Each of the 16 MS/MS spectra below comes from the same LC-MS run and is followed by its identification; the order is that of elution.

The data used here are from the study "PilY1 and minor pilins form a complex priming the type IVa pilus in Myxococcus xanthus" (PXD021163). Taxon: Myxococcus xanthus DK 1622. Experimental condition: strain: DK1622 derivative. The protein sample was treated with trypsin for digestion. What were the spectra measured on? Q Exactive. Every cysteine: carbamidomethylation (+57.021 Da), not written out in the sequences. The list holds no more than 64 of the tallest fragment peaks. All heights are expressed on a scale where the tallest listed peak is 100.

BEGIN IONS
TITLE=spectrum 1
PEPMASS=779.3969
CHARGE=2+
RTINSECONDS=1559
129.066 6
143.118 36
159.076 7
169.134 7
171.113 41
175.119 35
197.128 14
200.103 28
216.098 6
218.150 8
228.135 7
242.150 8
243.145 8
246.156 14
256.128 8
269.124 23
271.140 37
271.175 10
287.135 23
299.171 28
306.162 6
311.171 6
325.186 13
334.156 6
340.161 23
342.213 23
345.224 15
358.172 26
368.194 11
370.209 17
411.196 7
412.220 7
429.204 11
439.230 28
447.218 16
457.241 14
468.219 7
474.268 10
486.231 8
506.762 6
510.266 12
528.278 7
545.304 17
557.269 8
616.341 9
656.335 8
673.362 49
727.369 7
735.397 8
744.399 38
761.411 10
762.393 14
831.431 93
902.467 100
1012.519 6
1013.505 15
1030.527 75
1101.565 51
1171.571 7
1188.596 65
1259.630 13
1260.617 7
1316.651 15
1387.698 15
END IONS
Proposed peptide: AVAGASAQASAGAAEVAR [highly likely, 90%]
Modified residues: none | Monoisotopic mass: 1556.7907 Da | Error: -7.3 ppm | Source protein: Cell division protein FtsK (MXAN_5187, Q1D1Y3) | Protein's organism: Myxococcus xanthus
Peak assignments: 902.467 is y(10), 831.431 is y(9), 1030.527 is y(11), 1188.596 is y(13), 1101.565 is y(12), 673.362 is y(7), 171.113 is b(2), 744.399 is y(8), 271.140 is int. AQA, 143.118 is a(2), 175.119 is y(1), 299.171 is b(4), 200.103 is int. AQ, 439.230 is b(6)-18, 358.172 is int. ASAQ, 269.124 is int. SAQ-18, 342.213 is a(5), 287.135 is int. SAQ, 545.304 is y(5), 370.209 is b(5), 345.224 is y(3), 1387.698 is y(16), 1316.651 is y(15), 1013.505 is b(13), 246.156 is y(2), 457.241 is b(6), 1259.630 is y(14), 510.266 is b(7)-18, 474.268 is y(4), 271.175 is a(4), 616.341 is y(6), 656.335 is b(8), 242.150 is b(3), 1171.571 is y(13)-17, 528.278 is b(7), 727.369 is b(9), 228.135 is int. VAG, 159.076 is int. AS, 129.066 is int. AG, 506.762 is y(11)-18^2, 1012.519 is y(11)-18, 216.098 is int. GAS

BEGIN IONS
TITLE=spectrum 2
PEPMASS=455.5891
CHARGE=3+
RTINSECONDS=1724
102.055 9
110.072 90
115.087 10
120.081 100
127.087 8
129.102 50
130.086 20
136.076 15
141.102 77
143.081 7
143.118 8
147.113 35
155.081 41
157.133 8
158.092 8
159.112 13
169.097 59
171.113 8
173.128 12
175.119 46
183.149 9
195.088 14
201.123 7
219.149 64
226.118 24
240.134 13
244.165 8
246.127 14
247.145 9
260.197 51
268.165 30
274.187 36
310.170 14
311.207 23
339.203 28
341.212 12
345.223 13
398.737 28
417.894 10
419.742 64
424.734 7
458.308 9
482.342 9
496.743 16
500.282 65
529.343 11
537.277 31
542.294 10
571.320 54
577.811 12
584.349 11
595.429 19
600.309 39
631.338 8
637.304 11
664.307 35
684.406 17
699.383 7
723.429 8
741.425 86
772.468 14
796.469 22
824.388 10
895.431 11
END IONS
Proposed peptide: IPAATDPARPDLK [highly likely, 90%]
Modified residues: none | Monoisotopic mass: 1363.7460 Da | Error: -0.4 ppm | Source protein: Organic solvent tolerance protein (MXAN_2708, Q1D8U8) | Protein's organism: Myxococcus xanthus
Peak assignments: 260.197 is y(2), 129.102 is y(1)-18, 147.113 is y(1), 398.737 is y(7)^2, 796.469 is y(7), 130.086 is y(1)-17, 577.811 is y(11)^2, 542.294 is y(10)^2, 417.894 is y(12)^3, 183.149 is a(2)

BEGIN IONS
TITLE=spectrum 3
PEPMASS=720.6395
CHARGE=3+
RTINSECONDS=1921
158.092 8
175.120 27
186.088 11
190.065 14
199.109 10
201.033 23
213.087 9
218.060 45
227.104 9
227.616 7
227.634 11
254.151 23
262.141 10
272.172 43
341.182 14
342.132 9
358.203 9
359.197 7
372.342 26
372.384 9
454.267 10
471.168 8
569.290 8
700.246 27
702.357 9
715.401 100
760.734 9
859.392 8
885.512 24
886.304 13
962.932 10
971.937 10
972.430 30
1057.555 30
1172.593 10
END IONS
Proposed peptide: GCPEDENDADGDGIPDKLDK [highly likely, 90%]
Modified residues: only the fixed ones | Monoisotopic mass: 2158.8961 Da | Error: +0.3 ppm | Source protein: OmpA domain protein (MXAN_2090, Q1DAK4) | Protein's organism: Myxococcus xanthus
Peak assignments: 715.401 is y(6), 218.060 is b(2), 1057.555 is y(10), 700.246 is int. PEDEND, 885.512 is y(8), 190.065 is a(2), 341.182 is int. PDK, 962.932 is y(18)-18^2, 262.141 is y(2), 971.937 is y(18)^2, 199.109 is int. PE-28, 1172.593 is y(11), 454.267 is int. IPDK, 227.104 is int. PE, 358.203 is y(6)^2, 342.132 is int. PED, 213.087 is int. PD

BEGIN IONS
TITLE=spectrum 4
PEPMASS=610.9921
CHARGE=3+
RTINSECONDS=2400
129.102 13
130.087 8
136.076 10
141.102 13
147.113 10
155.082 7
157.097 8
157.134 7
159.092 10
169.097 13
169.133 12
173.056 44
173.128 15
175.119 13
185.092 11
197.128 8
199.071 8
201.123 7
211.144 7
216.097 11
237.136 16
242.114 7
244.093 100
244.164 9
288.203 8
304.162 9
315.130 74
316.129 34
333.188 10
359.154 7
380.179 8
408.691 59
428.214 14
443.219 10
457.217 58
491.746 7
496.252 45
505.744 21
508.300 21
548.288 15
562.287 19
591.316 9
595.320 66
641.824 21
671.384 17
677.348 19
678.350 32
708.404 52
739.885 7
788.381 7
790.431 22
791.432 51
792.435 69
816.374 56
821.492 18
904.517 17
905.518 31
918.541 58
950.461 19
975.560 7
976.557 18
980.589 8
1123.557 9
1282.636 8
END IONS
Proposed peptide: VHEAHGAGGPPLIVYTGR [almost certain, 99%]
Modified residues: none | Monoisotopic mass: 1829.9537 Da | Error: +0.4 ppm | Source protein: histidine kinase (MXAN_0712, Q1DEE3) | Protein's organism: Myxococcus xanthus
Peak assignments: 595.320 is y(5), 408.691 is b(9)^2, 918.541 is y(8), 457.217 is b(10)^2, 816.374 is b(9), 708.404 is y(6), 496.252 is y(4), 508.300 is y(9)^2, 505.744 is b(11)^2, 562.287 is b(12)^2, 821.492 is y(7), 237.136 is b(2), 175.119 is y(1), 136.076 is imm Y, 333.188 is y(3), 1123.557 is b(12), 380.179 is b(8)^2, 788.381 is a(9)

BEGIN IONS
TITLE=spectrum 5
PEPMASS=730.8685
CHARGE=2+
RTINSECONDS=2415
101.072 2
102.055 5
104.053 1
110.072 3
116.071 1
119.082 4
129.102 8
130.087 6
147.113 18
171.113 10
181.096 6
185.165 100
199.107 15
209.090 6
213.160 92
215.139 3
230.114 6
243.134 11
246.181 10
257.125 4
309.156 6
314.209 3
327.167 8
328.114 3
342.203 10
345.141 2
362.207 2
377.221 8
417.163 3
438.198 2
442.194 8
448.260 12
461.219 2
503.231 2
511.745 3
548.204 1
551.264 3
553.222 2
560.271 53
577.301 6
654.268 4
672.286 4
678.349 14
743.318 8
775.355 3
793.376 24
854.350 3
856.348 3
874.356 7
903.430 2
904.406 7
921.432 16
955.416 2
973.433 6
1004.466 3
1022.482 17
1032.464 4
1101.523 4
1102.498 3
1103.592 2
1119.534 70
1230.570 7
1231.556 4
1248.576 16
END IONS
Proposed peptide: VLEPTQDTEAMVK [almost certain, 99%]
Modified residues: none | Monoisotopic mass: 1459.7228 Da | Error: -0.3 ppm | Source protein: Pyruvate kinase (pyk, Q1CYU9) | Protein's organism: Myxococcus xanthus
Peak assignments: 185.165 is a(2), 213.160 is b(2), 1119.534 is y(10), 560.271 is y(10)^2, 793.376 is y(7), 147.113 is y(1), 1022.482 is y(9), 1248.576 is y(11), 921.432 is y(8), 199.107 is int. PT, 678.349 is y(6), 448.260 is y(4), 243.134 is int. LE, 171.113 is int. PT-28, 246.181 is y(2), 342.203 is b(3), 442.194 is int. PTQD, 327.167 is int. PTQ, 377.221 is y(3), 129.102 is y(1)-18, 1230.570 is y(11)-18, 904.406 is y(8)-17, 130.087 is y(1)-17, 577.301 is y(5), 309.156 is int. PTQ-18, 230.114 is int. TQ, 181.096 is int. PT-18, 102.055 is imm E, 1231.556 is y(11)-17, 1101.523 is y(10)-18, 672.286 is int. PTQDTE, 551.264 is y(10)-18^2, 511.745 is y(9)^2, 215.139 is int. LE-28, 314.209 is a(3), 1102.498 is y(10)-17, 417.163 is int. DTEA, 1004.466 is y(9)-18, 345.141 is int. TQD, 461.219 is y(8)^2, 101.072 is imm Q, 903.430 is y(8)-18, 503.231 is y(9)-17^2, 104.053 is imm M

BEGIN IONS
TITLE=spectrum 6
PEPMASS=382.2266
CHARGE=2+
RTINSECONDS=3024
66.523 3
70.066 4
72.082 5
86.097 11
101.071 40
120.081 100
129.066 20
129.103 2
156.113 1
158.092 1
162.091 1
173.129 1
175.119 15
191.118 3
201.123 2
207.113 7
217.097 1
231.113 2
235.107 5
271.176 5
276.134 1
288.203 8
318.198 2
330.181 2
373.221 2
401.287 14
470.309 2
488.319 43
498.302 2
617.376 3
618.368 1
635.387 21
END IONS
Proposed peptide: GAFSLIR [almost certain, 99%]
Modified residues: none | Monoisotopic mass: 762.4388 Da | Error: -0.2 ppm | Source protein: 3-oxoacyl-[acyl-carrier-protein] reductase (fabG, Q1D341) | Protein's organism: Myxococcus xanthus
Peak assignments: 120.081 is imm F, 488.319 is y(4), 101.071 is a(2), 635.387 is y(5), 129.066 is b(2), 175.119 is y(1), 401.287 is y(3), 86.097 is imm L/I, 288.203 is y(2), 207.113 is int. FS-28, 235.107 is int. FS, 271.176 is y(2)-17, 617.376 is y(5)-18, 201.123 is int. SL, 318.198 is y(5)^2, 470.309 is y(4)-18, 373.221 is parent-18^2, 276.134 is b(3), 158.092 is y(1)-17, 173.129 is int. SL-28, 217.097 is int. FS-18

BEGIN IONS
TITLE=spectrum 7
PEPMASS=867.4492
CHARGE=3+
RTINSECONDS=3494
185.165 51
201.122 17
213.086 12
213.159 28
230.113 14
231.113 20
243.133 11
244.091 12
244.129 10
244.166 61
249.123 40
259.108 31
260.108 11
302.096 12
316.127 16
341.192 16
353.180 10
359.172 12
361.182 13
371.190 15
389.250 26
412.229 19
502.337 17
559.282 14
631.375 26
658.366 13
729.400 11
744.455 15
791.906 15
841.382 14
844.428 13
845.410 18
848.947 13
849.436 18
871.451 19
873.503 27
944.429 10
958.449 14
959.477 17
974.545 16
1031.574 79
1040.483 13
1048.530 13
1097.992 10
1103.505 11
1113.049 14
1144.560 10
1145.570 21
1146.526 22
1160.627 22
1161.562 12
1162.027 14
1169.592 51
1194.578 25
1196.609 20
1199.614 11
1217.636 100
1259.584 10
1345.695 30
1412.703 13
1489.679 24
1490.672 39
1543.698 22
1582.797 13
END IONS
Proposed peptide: VLYEDADVIAVDKPAGVSAQPTEGR [highly likely, 90%]
Modified residues: none | Monoisotopic mass: 2599.3130 Da | Error: +4.9 ppm | Source protein: Pseudouridine synthase (MXAN_1421, Q1DCE5) | Protein's organism: Myxococcus xanthus
Peak assignments: 185.165 is a(2), 1169.592 is y(12), 213.159 is b(2), 1194.578 is y(23)^2, 845.410 is y(8), 791.906 is y(16)^2, 559.282 is y(5), 1113.049 is y(22)^2, 361.182 is y(3), 1582.797 is y(16), 1048.530 is y(21)^2, 1412.703 is y(14)

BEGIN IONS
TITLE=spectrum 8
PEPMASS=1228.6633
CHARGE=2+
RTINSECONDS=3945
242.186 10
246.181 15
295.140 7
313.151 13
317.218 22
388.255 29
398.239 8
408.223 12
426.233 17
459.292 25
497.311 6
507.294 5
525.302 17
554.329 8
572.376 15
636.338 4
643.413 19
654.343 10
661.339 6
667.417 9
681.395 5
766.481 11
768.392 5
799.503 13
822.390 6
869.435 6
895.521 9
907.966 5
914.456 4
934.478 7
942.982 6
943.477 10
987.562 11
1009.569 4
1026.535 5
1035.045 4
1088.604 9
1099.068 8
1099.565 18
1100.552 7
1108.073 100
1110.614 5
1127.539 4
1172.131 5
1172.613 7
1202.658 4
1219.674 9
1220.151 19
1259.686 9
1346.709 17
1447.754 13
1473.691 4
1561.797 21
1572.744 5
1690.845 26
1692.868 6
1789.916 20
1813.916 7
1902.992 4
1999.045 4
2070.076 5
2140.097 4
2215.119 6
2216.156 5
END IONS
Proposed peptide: LKPGGTIVENTSGNTGMGVALAAAVK [almost certain, 99%]
Modified residues: none | Monoisotopic mass: 2455.3105 Da | Error: +0.6 ppm | Source protein: Cystathionine beta-synthase (MXAN_2041, Q1DAQ3) | Protein's organism: Myxococcus xanthus
Peak assignments: 1108.073 is y(24)^2, 388.255 is y(4), 1690.845 is y(18), 459.292 is y(5), 317.218 is y(3), 1561.797 is y(17), 1789.916 is y(19), 1220.151 is parent-17^2, 643.413 is y(7), 1099.565 is y(24)-17^2, 525.302 is int. PGGTIV, 1346.709 is y(15), 426.233 is int. PGGTI, 572.376 is y(6), 246.181 is y(2), 1447.754 is y(16), 799.503 is y(9), 313.151 is int. PGGT, 766.481 is b(8), 987.562 is y(11), 242.186 is b(2), 943.477 is y(20)-17^2, 1259.686 is y(14), 895.521 is b(9), 667.417 is b(7), 1088.604 is y(12), 1099.068 is y(24)-18^2, 554.329 is b(6), 1813.916 is b(19), 2215.119 is y(24), 942.982 is b(20)^2, 1172.131 is y(25)^2, 1026.535 is b(22)-17^2, 1110.614 is b(11), 1202.658 is y(13), 1902.992 is y(20), 1035.045 is b(22)^2, 1009.569 is b(10), 2140.097 is b(23)

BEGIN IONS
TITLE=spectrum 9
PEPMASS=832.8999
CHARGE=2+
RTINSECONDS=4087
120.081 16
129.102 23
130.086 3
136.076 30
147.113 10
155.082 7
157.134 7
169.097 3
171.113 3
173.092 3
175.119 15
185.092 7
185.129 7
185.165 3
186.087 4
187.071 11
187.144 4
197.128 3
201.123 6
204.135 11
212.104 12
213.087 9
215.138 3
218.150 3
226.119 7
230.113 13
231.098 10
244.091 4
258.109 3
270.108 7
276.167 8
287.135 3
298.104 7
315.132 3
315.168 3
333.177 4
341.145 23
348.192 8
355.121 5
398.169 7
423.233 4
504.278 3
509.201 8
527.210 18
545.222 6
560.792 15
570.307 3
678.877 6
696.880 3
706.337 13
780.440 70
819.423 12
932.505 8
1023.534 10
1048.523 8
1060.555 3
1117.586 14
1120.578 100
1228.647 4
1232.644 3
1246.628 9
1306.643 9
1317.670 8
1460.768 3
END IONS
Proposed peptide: GATEGEPGADPLFFTR [almost certain, 99%]
Modified residues: none | Monoisotopic mass: 1663.7842 Da | Error: +0.6 ppm | Source protein: Lysyl-tRNA synthetase-related protein GenX (MXAN_5579, Q1D0V5) | Protein's organism: Myxococcus xanthus
Peak assignments: 1120.578 is y(10), 780.440 is y(6), 341.145 is b(4)-18, 527.210 is b(6)-18, 120.081 is imm F, 560.792 is y(10)^2, 175.119 is y(1), 230.113 is b(3), 212.104 is b(3)-18, 187.071 is int. EG, 231.098 is int. TE, 1023.534 is y(9), 1306.643 is y(12), 213.087 is int. DP, 276.167 is y(2), 398.169 is b(5)-18, 226.119 is int. PGA, 185.092 is int. DP-28, 155.082 is int. PG, 545.222 is b(6), 423.233 is y(3), 244.091 is int. GAD, 570.307 is y(4), 173.092 is int. AT

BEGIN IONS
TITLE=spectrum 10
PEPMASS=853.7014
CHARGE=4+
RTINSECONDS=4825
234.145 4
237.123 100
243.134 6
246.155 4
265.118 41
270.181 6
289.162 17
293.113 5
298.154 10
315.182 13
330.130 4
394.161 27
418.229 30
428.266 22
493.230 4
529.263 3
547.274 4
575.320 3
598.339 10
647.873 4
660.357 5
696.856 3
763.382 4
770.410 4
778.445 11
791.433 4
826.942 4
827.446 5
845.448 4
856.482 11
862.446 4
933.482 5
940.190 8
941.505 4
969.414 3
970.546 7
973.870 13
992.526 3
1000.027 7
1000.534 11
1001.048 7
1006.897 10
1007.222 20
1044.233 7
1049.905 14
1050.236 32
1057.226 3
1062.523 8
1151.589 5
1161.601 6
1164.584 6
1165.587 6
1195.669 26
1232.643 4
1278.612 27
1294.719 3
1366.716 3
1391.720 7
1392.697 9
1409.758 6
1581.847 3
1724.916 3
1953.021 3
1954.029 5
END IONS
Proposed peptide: TYEVTGNLRPLLDTSVATADVPKNPVLEPSSK [highly likely, 90%]
Modified residues: none | Monoisotopic mass: 3410.7933 Da | Error: -4.9 ppm | Source protein: PEGA domain-containing protein (MXAN_5738, Q1D0E8) | Protein's organism: Myxococcus xanthus
Peak assignments: 237.123 is a(2), 265.118 is b(2), 1050.236 is y(30)^3 13C, 418.229 is y(4), 394.161 is b(3), 1195.669 is y(11), 1049.905 is y(30)^3, 973.870 is y(28)^3, 856.482 is y(8), 598.339 is y(11)^2, 1006.897 is y(29)^3, 940.190 is y(27)^3, 243.134 is int. LE, 1409.758 is y(13), 660.357 is y(6), 827.446 is y(16)^2 13C, 293.113 is int. YE, 647.873 is y(12)^2, 234.145 is y(2), 826.942 is y(16)^2, 493.230 is b(4), 547.274 is y(5), 791.433 is y(15)^2, 529.263 is y(5)-18, 1581.847 is y(15)

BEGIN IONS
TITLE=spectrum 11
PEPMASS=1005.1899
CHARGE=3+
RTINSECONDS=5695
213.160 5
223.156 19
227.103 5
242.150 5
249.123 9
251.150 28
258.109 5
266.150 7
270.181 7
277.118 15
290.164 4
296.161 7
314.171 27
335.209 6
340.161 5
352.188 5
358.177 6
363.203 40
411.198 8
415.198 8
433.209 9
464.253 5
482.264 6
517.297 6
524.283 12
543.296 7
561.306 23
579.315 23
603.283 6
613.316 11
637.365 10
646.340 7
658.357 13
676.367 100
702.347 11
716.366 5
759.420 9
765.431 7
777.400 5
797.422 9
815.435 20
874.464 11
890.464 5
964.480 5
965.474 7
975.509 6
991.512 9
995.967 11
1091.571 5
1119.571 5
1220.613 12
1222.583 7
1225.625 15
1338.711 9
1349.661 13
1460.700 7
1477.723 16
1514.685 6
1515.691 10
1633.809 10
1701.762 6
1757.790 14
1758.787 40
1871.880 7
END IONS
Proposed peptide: VLGMATELPQNAIIQGTSVDTPTPPPAPTP [highly likely, 90%]
Modified residues: none | Monoisotopic mass: 3012.5478 Da | Error: +0.0 ppm | Source protein: Biopolymer transport protein, ExbD/TolR family (MXAN_1446, Q1DCC0) | Protein's organism: Myxococcus xanthus
Peak assignments: 676.367 is y(7), 363.203 is int. PPPA, 314.171 is y(3), 579.315 is y(6), 561.306 is y(6)-18, 815.435 is b(8), 1225.625 is b(12), 658.357 is y(7)-18, 524.283 is int. PQNAI, 702.347 is b(7), 874.464 is y(9), 637.365 is int. PQNAII, 1338.711 is b(13), 797.422 is b(8)-18, 411.198 is int. PQNA, 296.161 is y(3)-18, 266.150 is int. PPA, 270.181 is b(3), 975.509 is y(10), 482.264 is y(5), 340.161 is int. PQN, 464.253 is y(5)-18, 213.160 is b(2)

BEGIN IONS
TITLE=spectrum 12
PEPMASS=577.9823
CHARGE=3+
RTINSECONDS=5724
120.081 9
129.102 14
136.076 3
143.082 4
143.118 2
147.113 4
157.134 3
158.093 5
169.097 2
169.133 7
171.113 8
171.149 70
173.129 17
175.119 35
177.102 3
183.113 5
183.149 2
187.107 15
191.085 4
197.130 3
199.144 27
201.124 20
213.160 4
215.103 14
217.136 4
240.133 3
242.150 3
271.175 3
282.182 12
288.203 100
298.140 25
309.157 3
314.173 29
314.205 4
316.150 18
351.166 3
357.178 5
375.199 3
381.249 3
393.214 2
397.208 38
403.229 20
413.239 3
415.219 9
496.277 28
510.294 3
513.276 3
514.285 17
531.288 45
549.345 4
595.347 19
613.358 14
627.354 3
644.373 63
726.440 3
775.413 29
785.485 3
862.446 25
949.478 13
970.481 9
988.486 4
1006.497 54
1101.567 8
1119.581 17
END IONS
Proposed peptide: VVDVTVLGSSMLQDIR [almost certain, 99%]
Modified residues: none | Monoisotopic mass: 1730.9237 Da | Error: +0.8 ppm | Source protein: Toluene tolerance protein (MXAN_6518, Q1CY82) | Protein's organism: Myxococcus xanthus
Peak assignments: 288.203 is y(2), 171.149 is a(2), 644.373 is y(5), 1006.497 is y(9), 531.288 is y(4), 175.119 is y(1), 775.413 is y(6), 314.173 is b(3), 496.277 is b(5)-18, 199.144 is b(2), 298.140 is int. DVT-18, 862.446 is y(7), 201.124 is int. VT, 403.229 is y(3), 595.347 is b(6)-18, 316.150 is int. DVT, 514.285 is b(5), 173.129 is int. VT-28, 1119.581 is y(10), 187.107 is int. VD-28, 613.358 is b(6), 215.103 is int. VD, 949.478 is y(8), 415.219 is int. VDVT, 1101.567 is y(10)-18, 171.113 is int. LG, 158.093 is y(1)-17, 357.178 is int. LQD, 183.113 is int. VT-18, 988.486 is y(9)-18, 314.205 is int. TVL, 213.160 is int. VL, 413.239 is b(4), 242.150 is int. LQ, 271.175 is y(2)-17, 726.440 is b(7), 513.276 is y(4)-18, 143.118 is int. LG-28

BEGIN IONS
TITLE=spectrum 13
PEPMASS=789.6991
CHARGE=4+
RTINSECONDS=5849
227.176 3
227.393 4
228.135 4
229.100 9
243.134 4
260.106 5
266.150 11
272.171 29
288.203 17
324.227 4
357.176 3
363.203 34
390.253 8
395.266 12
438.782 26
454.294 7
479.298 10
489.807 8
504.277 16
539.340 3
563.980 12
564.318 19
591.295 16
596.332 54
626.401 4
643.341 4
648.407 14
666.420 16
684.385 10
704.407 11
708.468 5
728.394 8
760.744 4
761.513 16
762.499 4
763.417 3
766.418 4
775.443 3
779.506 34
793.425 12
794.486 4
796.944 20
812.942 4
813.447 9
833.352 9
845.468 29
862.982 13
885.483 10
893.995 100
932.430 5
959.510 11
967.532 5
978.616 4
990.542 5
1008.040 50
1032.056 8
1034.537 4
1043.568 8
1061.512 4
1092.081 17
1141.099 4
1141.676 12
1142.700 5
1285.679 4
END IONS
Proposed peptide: APLLATVLPPPAPMPPPQPVVRPISDSELR [highly likely, 90%]
Modified residues: none | Monoisotopic mass: 3154.7577 Da | Error: +3.0 ppm | Source protein: DUF4476 domain-containing protein (MXAN_5530, Q1D100) | Protein's organism: Myxococcus xanthus
Peak assignments: 893.995 is y(16)^2, 596.332 is y(16)^3, 1008.040 is y(18)^2, 363.203 is int. PPPA, 779.506 is b(8), 845.468 is y(15)^2, 796.944 is y(14)^2, 564.318 is y(15)^3 13C, 1092.081 is y(20)^2, 288.203 is y(2), 591.295 is int. PPPAPM, 666.420 is b(7), 504.277 is y(4), 648.407 is b(7)-18, 563.980 is y(15)^3, 395.266 is b(4), 266.150 is int. PPA, 959.510 is y(17)^2, 684.385 is y(12)^2, 885.483 is y(16)-17^2, 229.100 is int. PM, 728.394 is y(20)^3, 1043.568 is y(19)^2, 243.134 is int. EL, 324.227 is int. PLL, 760.744 is y(21)^3, 227.176 is int. LL

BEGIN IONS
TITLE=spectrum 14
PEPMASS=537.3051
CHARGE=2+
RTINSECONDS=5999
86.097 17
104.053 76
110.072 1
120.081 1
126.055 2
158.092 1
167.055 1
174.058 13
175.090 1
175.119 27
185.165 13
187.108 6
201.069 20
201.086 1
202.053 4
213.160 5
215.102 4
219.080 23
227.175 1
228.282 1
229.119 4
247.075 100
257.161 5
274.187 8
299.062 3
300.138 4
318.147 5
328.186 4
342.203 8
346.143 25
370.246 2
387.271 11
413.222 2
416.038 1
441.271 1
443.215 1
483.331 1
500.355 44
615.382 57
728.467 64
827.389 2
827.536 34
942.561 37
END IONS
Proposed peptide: MDVLDLLVR [almost certain, 99%]
Modified residues: none | Monoisotopic mass: 1072.5951 Da | Error: +0.5 ppm | Source protein: Imidazolonepropionase (hutI, Q1D4A5) | Protein's organism: Myxococcus xanthus
Peak assignments: 247.075 is b(2), 104.053 is imm M, 728.467 is y(6), 615.382 is y(5), 500.355 is y(4), 942.561 is y(8), 827.536 is y(7), 175.119 is y(1), 346.143 is b(3), 219.080 is a(2), 86.097 is imm L/I, 185.165 is int. VL-28, 387.271 is y(3), 342.203 is int. LDL, 274.187 is y(2), 187.108 is int. DV-28, 318.147 is a(3), 257.161 is y(2)-17, 213.160 is int. VL, 328.186 is int. DVL, 215.102 is int. DV, 229.119 is int. LD, 370.246 is y(3)-17, 441.271 is int. VLDL, 443.215 is int. DVLD, 227.175 is int. LL, 158.092 is y(1)-17, 483.331 is y(4)-17

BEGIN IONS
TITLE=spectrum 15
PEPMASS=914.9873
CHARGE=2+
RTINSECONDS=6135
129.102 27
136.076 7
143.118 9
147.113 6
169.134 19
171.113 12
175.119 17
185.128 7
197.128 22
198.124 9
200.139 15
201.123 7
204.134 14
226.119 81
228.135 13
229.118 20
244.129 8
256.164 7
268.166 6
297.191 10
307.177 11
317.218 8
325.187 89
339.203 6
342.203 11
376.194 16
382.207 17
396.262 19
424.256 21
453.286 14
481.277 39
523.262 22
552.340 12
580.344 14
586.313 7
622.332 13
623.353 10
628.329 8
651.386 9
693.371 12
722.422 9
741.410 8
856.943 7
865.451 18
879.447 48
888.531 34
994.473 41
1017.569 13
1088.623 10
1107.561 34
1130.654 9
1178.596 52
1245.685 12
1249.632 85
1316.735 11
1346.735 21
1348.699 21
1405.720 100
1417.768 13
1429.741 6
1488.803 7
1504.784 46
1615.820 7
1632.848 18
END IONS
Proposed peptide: VPQVGVAAIDWAVFGSGR [almost certain, 99%]
Modified residues: none | Monoisotopic mass: 1827.9632 Da | Error: -1.7 ppm | Source protein: Non-ribosomal peptide synthase/polyketide synthase (MXAN_4299, Q1D4E9) | Protein's organism: Myxococcus xanthus
Peak assignments: 1405.720 is y(14), 325.187 is b(3), 1249.632 is y(12), 226.119 is int. PQ, 1178.596 is y(11), 879.447 is y(8), 1504.784 is y(15), 994.473 is y(9), 481.277 is b(5), 1107.561 is y(10), 197.128 is b(2), 523.262 is y(5), 424.256 is b(4), 1348.699 is y(13), 229.118 is int. ID, 169.134 is a(2), 396.262 is a(4), 865.451 is y(17)^2, 1632.848 is y(16), 382.207 is int. PQVG, 175.119 is y(1), 376.194 is y(4), 200.139 is int. QV-28, 580.344 is b(6), 228.135 is int. QV, 622.332 is y(6), 693.371 is y(7), 171.113 is int. VA, 307.177 is b(3)-18, 297.191 is a(3), 651.386 is b(7), 143.118 is int. VA-28, 722.422 is b(8), 198.124 is int. PQ-28, 201.123 is int. ID-28, 256.164 is int. VGV, 185.128 is int. AI, 856.943 is y(17)-17^2, 1615.820 is y(16)-17

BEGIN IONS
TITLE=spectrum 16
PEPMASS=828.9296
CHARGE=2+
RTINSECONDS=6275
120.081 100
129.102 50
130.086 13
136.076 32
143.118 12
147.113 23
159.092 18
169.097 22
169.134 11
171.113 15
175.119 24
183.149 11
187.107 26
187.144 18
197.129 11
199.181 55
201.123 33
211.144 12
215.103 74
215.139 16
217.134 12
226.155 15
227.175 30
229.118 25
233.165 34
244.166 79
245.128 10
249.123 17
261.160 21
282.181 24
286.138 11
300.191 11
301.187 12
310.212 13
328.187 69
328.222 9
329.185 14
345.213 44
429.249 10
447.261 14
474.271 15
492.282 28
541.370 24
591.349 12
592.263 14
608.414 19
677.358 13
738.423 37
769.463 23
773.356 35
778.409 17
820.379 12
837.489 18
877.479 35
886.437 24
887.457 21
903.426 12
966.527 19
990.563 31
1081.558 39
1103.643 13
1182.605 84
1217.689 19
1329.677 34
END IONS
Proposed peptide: VDLFTDEVFVFTPK [almost certain, 99%]
Modified residues: none | Monoisotopic mass: 1655.8447 Da | Error: -0.0 ppm
Peak assignments: 120.081 is imm F, 1182.605 is y(10), 244.166 is y(2), 215.103 is b(2), 328.187 is b(3), 129.102 is y(1)-18, 345.213 is y(3), 1081.558 is y(9), 738.423 is y(6), 233.165 is int. LF-28, 1329.677 is y(11), 201.123 is int. DL-28, 492.282 is y(4), 187.107 is a(2), 229.118 is int. DL, 147.113 is y(1), 261.160 is int. LF, 966.527 is y(8), 837.489 is y(7), 249.123 is int. FT, 226.155 is y(2)-18, 474.271 is y(4)-18, 130.086 is y(1)-17, 591.349 is y(5), 820.379 is b(7), 300.191 is a(3)